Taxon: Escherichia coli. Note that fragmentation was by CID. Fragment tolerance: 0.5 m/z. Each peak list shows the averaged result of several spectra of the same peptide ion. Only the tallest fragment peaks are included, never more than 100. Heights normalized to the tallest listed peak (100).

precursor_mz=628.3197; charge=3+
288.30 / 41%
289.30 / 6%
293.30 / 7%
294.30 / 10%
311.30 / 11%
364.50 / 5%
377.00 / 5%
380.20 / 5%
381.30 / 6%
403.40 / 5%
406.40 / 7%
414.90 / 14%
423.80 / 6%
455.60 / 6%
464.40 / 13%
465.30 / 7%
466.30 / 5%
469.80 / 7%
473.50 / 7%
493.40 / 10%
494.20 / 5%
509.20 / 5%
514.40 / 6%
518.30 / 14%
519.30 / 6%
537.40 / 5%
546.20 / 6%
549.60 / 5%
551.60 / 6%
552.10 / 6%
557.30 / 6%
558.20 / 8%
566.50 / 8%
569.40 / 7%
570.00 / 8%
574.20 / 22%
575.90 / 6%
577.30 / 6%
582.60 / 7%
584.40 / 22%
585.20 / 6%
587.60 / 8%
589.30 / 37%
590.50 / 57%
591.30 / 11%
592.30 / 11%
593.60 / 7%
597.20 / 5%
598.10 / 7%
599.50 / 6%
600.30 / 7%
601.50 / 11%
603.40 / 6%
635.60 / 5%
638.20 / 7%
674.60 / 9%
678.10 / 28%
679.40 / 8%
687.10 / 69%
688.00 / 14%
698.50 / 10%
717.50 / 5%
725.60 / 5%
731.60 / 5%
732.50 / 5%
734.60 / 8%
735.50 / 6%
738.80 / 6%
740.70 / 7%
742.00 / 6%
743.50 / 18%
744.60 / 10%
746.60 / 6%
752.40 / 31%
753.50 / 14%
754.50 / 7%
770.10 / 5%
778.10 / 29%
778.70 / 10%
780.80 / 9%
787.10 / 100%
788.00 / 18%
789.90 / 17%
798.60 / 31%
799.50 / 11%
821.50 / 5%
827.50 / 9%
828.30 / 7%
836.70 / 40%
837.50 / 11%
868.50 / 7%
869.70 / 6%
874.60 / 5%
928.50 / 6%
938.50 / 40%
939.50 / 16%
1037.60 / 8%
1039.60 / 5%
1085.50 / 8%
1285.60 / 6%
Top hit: NPVSIPHTVWYADDIR
Conf.: firm
Mods: none
Molecular formula: C86H127N23O25
Calculated mass: 1881.9373 Da
Protein: Bifunctional NAD(P)H-hydrate repair enzyme Nnr (nnr, P31806)
Location: 9-24
Organism: Escherichia coli
Stretches of unproven order: P6-H7, I15-R16
Peaks accounted for: 288.30 y2+ | 403.40 y3+ | 518.30 y4+ | 589.30 y5+ | 752.40 y6+ | 938.50 y7+ | 1037.60 y8+ | 570.00 y9++ | 687.10 y11++ | 743.50 y12++ | 787.10 y13++ | 836.70 y14++ | 590.50 y15+++ | 311.30 b3+ | 423.80 b8++ | 473.50 b9++ | 566.50 b10++ | 798.60 b14++ | 678.10 y11-H2O++ | 778.10 y13-H2O++ | 827.50 y14-H2O++ | 380.20 b4-H2O+ | 493.40 b5-H2O+ | 414.90 b8-H2O++ | 464.40 b9-H2O++ | 674.60 b12-H2O++ | 753.50 y6+ 13C | 939.50 y7+ 13C